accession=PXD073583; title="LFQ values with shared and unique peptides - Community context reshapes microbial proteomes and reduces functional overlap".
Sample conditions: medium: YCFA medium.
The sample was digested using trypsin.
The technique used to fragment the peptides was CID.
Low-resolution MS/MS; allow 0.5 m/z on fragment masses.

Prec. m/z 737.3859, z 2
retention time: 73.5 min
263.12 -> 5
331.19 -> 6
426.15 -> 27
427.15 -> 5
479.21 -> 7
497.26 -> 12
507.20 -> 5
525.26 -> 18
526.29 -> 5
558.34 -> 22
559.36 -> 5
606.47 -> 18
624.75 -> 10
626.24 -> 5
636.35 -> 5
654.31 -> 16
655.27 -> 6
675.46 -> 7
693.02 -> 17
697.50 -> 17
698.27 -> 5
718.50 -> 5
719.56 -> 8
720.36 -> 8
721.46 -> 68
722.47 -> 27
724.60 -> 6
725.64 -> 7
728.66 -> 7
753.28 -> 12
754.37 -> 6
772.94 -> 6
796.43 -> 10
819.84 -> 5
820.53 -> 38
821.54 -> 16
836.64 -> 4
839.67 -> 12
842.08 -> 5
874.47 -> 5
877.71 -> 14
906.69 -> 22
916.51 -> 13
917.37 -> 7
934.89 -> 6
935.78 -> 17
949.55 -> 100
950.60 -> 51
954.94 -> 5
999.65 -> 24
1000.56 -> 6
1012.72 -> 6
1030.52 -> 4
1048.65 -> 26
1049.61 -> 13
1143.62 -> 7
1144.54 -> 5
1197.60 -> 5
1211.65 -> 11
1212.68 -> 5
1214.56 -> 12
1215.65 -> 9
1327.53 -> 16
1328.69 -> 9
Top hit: FDYVEVYNLAIK
Probability: 99%
PTMs: none
Elemental formula: C71H104N14O20
Calculated mass: 1472.7551 Da
Explained intensity: 71%
Protein: GDSL-like Lipase/Acylhydrolase (SAMN02745229_01651, A0A1M5YQJ5)
Precursor neutral mass: 1472.757 Da
Order not shown by the fragments: F1-D2
Labelled peaks:
263.12 -> 5 (b2+)
331.19 -> 6 (y3+)
426.15 -> 27 (b3+)
427.15 -> 5 (b3+ isotope)
479.21 -> 7 (unknown)
497.26 -> 12 (a4+)
507.20 -> 5 (b4-H2O+)
525.26 -> 18 (b4+)
526.29 -> 5 (b4+ isotope)
558.34 -> 22 (y5+)
559.36 -> 5 (y5+ isotope)
606.47 -> 18 (y10++)
624.75 -> 10 (unknown)
626.24 -> 5 (a5+)
636.35 -> 5 (b5-H2O+)
654.31 -> 16 (b5+)
655.27 -> 6 (b5+ isotope)
675.46 -> 7 (unknown)
693.02 -> 17 (unknown)
697.50 -> 17 (unknown)
698.27 -> 5 (unknown)
718.50 -> 5 (unknown)
719.56 -> 8 (unknown)
720.36 -> 8 (unknown)
721.46 -> 68 (y6+)
722.47 -> 27 (y6+ isotope)
724.60 -> 6 (unknown)
725.64 -> 7 (unknown)
728.66 -> 7 (unknown)
753.28 -> 12 (b6+)
754.37 -> 6 (b6+ isotope)
772.94 -> 6 (unknown)
796.43 -> 10 (unknown)
819.84 -> 5 (unknown)
820.53 -> 38 (y7+)
821.54 -> 16 (y7+ isotope)
836.64 -> 4 (unknown)
839.67 -> 12 (unknown)
842.08 -> 5 (unknown)
874.47 -> 5 (unknown)
877.71 -> 14 (unknown)
906.69 -> 22 (unknown)
916.51 -> 13 (b7+)
917.37 -> 7 (b7+ isotope)
934.89 -> 6 (unknown)
935.78 -> 17 (unknown)
949.55 -> 100 (y8+)
950.60 -> 51 (y8+ isotope)
954.94 -> 5 (unknown)
999.65 -> 24 (unknown)
1000.56 -> 6 (unknown)
1012.72 -> 6 (unknown)
1030.52 -> 4 (b8+)
1048.65 -> 26 (y9+)
1049.61 -> 13 (y9+ isotope)
1143.62 -> 7 (b9+)
1144.54 -> 5 (b9+ isotope)
1197.60 -> 5 (b10-NH3+)
1211.65 -> 11 (y10+)
1212.68 -> 5 (y10+ isotope)
1214.56 -> 12 (b10+)
1215.65 -> 9 (b10+ isotope)
1327.53 -> 16 (b11+)
1328.69 -> 9 (b11+ isotope)